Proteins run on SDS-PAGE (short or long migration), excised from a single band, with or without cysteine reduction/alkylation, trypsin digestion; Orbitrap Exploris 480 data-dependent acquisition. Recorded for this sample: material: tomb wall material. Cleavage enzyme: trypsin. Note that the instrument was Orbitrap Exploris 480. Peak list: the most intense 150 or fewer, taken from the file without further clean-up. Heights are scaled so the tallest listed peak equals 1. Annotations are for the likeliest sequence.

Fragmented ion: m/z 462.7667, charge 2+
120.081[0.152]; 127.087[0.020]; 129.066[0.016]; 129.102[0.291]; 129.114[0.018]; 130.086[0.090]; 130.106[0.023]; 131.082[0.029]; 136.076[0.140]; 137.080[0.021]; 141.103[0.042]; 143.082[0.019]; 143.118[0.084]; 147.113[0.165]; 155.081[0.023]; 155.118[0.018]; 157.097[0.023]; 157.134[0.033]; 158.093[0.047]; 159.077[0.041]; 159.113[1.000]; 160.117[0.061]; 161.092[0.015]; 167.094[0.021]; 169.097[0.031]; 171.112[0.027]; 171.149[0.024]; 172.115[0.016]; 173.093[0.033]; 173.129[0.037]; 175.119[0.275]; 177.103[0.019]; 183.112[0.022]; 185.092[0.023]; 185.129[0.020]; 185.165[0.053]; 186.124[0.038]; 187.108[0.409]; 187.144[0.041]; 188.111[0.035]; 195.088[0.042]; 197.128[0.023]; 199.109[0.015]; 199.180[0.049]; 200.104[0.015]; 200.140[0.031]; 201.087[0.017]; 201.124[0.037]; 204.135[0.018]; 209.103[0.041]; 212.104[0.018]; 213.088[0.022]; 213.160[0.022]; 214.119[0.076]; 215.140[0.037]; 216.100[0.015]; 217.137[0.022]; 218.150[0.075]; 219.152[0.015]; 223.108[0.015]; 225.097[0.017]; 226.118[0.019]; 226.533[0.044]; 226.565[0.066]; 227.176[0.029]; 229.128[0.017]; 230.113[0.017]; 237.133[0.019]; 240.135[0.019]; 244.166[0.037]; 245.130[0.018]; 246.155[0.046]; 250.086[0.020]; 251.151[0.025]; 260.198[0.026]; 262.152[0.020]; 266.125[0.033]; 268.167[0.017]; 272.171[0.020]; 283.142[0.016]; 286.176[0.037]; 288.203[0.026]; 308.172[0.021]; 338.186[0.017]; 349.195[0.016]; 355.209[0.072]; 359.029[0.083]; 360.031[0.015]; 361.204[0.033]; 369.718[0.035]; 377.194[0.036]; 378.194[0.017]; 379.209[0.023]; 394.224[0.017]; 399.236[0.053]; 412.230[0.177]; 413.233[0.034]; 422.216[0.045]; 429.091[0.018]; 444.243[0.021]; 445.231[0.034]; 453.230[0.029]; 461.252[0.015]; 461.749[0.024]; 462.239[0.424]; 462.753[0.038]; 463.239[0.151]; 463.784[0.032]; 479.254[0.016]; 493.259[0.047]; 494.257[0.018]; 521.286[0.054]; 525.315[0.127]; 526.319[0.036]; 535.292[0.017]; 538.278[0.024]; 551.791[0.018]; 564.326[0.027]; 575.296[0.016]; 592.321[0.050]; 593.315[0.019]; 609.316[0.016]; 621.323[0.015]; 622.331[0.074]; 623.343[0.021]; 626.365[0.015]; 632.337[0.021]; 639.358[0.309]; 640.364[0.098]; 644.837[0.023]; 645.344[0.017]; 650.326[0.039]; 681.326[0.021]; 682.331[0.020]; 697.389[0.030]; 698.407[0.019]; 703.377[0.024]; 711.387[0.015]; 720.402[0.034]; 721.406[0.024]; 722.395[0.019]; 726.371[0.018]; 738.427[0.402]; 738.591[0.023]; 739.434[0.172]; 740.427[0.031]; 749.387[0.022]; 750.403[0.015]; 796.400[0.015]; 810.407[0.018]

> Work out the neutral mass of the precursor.
The calculation (m/z − 1.00728) × 2 returns 923.519 Da.

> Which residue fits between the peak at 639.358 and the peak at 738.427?
Gap of 99.069 observed, consistent with residue mass 99.068 for valine (V).

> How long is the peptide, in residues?
It contains 9 residues.

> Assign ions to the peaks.
y1 = 147.113, y2 = 218.150, y3 = 355.209, y4 = 412.230, y5 = 525.315, y6 = 639.358, y7 = 738.427, y7(2+) = 369.718, b2 = 187.108, b3 = 286.176, y1-18 = 129.102, y1-17 = 130.086, y2-18 = 200.140, y2-17 = 201.124, y3-17 = 338.186, y6-17 = 622.331, y7-17(2+) = 361.204, b2-18 = 169.097, b3-18 = 268.167, a2 = 159.113, int IG-28 = 143.118, int GH-28 = 167.094, int IG = 171.112, int VN-28 = 186.124, int GH = 195.088, int HA = 209.103, int VN = 214.119, int GHA = 266.125, int IGH = 308.172, int IGHA = 379.209, int NIGH = 422.216, y1-18 iso1 = 130.106, a2 iso1 = 160.117, b2 iso1 = 188.111, y2 iso1 = 219.152, y4 iso1 = 413.233, y5 iso1 = 526.319, y6 iso1 = 640.364, y7 iso1 = 739.434

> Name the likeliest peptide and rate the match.
SVVNIGHAK (confident, 99%)

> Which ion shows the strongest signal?
The peak at m/z 159.113 comes from a2, that is, the first 2 residues (SV), charge 1+, minus CO.